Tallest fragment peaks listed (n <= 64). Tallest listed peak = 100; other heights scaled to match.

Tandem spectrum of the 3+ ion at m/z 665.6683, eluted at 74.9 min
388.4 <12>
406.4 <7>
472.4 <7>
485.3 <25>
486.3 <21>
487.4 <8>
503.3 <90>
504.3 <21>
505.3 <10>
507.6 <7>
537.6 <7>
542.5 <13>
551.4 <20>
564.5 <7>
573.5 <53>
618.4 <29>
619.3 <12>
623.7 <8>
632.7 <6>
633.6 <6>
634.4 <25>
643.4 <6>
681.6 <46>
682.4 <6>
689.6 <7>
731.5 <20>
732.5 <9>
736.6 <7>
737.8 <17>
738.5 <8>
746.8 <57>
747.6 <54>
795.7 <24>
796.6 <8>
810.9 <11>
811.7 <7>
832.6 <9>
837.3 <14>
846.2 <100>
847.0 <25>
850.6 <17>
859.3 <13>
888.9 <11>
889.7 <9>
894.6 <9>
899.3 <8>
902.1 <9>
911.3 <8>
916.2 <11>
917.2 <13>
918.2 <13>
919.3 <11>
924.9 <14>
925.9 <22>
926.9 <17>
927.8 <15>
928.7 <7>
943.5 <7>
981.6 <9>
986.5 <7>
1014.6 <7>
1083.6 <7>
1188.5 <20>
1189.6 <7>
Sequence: no reliable match
Precursor neutral mass: 1993.983 Da

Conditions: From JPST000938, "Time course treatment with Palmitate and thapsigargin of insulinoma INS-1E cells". Sample: Rattus rattus. Digestion was done with trypsin. Spectra were recorded on LTQ Orbitrap Velos using CID fragmentation. Fragment m/z values are accurate only to about 0.5.